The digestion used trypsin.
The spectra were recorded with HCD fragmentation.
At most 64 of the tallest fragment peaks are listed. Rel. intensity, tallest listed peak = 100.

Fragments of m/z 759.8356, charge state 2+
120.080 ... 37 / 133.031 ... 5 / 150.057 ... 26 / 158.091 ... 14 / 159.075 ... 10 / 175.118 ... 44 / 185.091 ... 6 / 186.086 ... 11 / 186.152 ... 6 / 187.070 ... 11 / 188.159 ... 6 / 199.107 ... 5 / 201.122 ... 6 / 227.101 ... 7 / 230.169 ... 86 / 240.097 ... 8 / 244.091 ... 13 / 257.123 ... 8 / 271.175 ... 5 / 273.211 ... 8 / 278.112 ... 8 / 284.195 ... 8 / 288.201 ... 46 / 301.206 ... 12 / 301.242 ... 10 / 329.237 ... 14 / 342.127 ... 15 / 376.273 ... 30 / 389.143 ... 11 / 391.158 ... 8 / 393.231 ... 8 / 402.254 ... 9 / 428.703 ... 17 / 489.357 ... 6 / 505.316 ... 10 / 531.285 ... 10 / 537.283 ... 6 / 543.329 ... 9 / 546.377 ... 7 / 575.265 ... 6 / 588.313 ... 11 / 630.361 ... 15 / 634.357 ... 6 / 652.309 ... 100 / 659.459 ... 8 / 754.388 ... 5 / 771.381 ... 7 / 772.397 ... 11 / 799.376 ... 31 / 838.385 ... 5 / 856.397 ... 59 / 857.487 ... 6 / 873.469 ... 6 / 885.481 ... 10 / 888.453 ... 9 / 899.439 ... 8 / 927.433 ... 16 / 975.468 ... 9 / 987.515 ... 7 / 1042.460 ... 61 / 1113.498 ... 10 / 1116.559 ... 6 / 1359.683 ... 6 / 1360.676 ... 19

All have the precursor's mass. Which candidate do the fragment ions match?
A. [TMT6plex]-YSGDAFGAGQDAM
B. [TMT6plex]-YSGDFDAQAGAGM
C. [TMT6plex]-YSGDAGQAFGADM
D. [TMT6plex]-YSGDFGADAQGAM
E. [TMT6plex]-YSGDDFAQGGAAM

D, i.e. [TMT6plex]-YSGDFGADAQGAM. b and y ion matches: 5 for A, 7 for B, 4 for C, 10 for D and 5 for E.

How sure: 99%
Labelled peaks:
652.309  b4
230.169  intact tag
1042.460  b8
856.397  b6
120.080  F immonium
799.376  b5
150.057  y1
927.433  b7
244.091  internal GAD
389.143  y4-17
1113.498  b9
393.231  b1
278.112  y3
257.123  internal AQG
391.158  internal DFGA
899.439  a7
771.381  a5
537.283  b3
838.385  b6-18